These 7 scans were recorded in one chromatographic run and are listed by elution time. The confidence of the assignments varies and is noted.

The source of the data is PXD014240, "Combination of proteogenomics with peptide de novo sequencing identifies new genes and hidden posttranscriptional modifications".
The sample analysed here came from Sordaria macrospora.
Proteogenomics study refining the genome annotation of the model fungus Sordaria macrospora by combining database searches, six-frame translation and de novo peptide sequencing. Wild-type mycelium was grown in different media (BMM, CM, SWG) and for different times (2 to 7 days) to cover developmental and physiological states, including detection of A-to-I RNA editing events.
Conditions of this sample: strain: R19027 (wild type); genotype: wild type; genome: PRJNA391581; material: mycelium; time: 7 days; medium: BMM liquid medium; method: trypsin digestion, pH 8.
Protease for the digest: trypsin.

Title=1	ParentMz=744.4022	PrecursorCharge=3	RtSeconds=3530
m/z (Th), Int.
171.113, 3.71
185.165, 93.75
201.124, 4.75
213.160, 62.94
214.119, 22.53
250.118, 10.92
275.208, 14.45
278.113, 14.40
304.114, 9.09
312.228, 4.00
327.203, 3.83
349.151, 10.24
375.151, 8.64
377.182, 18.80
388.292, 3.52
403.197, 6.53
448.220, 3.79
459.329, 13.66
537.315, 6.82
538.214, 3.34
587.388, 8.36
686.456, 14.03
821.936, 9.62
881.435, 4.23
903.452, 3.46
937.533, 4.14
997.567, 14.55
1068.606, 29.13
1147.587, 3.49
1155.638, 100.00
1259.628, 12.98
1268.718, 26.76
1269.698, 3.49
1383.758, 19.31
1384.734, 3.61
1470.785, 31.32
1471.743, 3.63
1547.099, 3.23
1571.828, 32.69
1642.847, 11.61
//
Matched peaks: y2 275.208; y3 388.292; y4 459.329; y5 587.388; y6 686.456; y9 997.567; y10 1068.606; y11 1155.638; y12 1268.718; y13 1383.758; y14 1470.785; y15 1571.828; y16^2 821.936; b2 213.160; b3 312.228; a2 185.165; internal-IS 201.124; internal-VN 214.119; internal-NY-CO 250.118; internal-NY 278.113; internal-TSD 304.114; internal-IVN 327.203; internal-NYA 349.151; internal-ATSD 375.151; internal-VNY 377.182; internal-VNYA 448.220
Candidates, best first: {"VIVNYATSDISAN(-17.03)DVVQAIKK": "70%", "none of these": "30%"}

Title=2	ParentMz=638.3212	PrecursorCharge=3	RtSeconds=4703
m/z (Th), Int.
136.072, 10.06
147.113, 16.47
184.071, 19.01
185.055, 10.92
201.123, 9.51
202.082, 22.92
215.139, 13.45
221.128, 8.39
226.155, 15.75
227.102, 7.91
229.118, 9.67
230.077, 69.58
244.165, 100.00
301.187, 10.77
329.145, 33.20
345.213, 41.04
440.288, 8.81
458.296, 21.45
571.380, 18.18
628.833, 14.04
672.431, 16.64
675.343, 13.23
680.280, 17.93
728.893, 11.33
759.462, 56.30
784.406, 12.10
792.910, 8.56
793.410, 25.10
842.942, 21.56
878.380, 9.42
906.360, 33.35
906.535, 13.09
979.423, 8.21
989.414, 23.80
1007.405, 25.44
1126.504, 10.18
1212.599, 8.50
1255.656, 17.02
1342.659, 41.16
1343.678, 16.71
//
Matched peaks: y1 147.113; y2 244.165; y3 345.213; y4 458.296; y5 571.380; y6 672.431; y7 759.462; y8 906.535; y11 1255.656; y14^2 792.910; b2 230.077; b3 329.145; y2-H2O 226.155; y4-H2O 440.288; b9-H2O 989.414; a2 202.082; internal-IS 201.123; internal-TI 215.139; internal-VE 229.118
Candidates, best first: {"NDVEISPETFSTIITPK plus a sodium ion in place of a proton (+21.982 Da), site not determined": "90%"}

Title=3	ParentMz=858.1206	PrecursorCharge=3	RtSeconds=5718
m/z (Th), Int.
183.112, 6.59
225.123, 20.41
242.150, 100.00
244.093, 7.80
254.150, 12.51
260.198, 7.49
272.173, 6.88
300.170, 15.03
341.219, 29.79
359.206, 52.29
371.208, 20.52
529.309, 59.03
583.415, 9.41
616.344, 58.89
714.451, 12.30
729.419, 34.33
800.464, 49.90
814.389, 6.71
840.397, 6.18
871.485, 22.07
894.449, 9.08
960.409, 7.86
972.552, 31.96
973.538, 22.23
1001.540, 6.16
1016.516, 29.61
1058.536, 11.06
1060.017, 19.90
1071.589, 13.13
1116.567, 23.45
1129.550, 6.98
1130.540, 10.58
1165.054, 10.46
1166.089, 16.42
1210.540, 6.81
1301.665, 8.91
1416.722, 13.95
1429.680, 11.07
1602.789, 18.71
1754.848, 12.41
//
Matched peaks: y3 359.206; y5 529.309; y6 616.344; y7 729.419; y8 800.464; y9 871.485; y10 972.552; b2 300.170; b3 371.208; b10 1058.536; b14 1429.680; b18-NH3 1754.848; a2 272.173; internal-LAG 242.150; internal-NE 244.093
Candidates, best first: {"LWAVGTGEMLAGNEAVTAALSGIPSR selected as M+1": "90%"}

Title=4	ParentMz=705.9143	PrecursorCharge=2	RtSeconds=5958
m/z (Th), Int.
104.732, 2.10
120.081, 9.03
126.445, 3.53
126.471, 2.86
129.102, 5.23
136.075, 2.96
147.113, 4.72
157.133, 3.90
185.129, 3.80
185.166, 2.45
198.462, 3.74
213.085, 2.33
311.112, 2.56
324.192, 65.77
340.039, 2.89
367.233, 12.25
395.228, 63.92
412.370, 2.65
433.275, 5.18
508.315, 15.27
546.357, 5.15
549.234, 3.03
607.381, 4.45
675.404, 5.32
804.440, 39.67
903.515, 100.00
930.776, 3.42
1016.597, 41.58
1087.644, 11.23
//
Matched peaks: none made
Candidates, best first: not identified

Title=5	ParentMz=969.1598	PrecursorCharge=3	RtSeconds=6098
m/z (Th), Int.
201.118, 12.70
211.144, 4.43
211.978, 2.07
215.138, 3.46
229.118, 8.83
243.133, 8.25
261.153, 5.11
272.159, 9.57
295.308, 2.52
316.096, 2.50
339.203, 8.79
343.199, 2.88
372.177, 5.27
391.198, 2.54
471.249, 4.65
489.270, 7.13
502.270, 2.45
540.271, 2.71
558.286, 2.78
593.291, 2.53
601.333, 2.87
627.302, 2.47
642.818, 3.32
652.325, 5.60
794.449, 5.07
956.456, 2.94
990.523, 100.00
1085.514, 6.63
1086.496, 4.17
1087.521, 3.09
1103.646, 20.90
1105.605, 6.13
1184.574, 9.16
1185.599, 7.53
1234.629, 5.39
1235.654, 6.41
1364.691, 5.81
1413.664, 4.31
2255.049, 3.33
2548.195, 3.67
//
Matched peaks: y2 261.153; y4 489.270; y5 652.325; y8 990.523; b3 272.159; b4 343.199; b6 471.249; b7 558.286; b11 956.456; b12 1085.514; b13 1184.574; b7-H2O 540.271; internal-LP 211.144; internal-EI-CO 215.138; internal-VE 229.118; internal-EI 243.133; internal-PLQ 339.203; internal-EIE 372.177; internal-QYV 391.198; internal-PLQYV 601.333
Candidates, best first: {"TVAAGASPDSVEVVEIEM(+15.99)LPLQYVENK selected as M+1": "90%"}

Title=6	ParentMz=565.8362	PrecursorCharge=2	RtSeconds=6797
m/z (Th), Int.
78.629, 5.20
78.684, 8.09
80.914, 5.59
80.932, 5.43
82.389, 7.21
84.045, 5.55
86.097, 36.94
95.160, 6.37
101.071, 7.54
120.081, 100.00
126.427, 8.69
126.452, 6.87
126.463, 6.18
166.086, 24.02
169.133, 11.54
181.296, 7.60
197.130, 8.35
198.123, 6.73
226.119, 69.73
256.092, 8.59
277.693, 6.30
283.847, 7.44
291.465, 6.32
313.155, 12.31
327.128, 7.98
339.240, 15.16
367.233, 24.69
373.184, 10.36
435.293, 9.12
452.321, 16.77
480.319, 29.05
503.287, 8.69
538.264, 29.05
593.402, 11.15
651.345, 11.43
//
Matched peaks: y1 166.086; y2 313.155; y4 538.264; y5 651.345; b4 367.233; b5 480.319; b6 593.402; a4 339.240; a5 452.321; internal-PQ-CO 198.123; internal-PQ 226.119; internal-PQF 373.184; Q-NH3 immonium 84.045; L/I immonium 86.097; Q immonium 101.071; F immonium 120.081
Candidates, best first: {"LGPVILPQFF": "99%"}

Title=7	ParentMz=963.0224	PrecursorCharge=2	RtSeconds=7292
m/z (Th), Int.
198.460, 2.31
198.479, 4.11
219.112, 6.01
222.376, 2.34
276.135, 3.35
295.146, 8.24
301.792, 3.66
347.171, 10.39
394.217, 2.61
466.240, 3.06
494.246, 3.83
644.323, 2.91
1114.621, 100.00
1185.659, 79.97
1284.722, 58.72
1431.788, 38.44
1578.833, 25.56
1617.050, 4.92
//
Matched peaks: y6 644.323; y10 1114.621; y11 1185.659; y12 1284.722; y13 1431.788; b2 219.112; b3 347.171; b4 494.246; a4 466.240; internal-QF 276.135; internal-FF 295.146
Candidates, best first: {"FAQFFVAPLFLASTLD(-18.01)R": "30%", "FAQFFVAPLFLAS(-18.01)TLDR": "5%", "FAQFFVAPLFLAST(-18.01)LDR": "5%", "none of these": "60%"}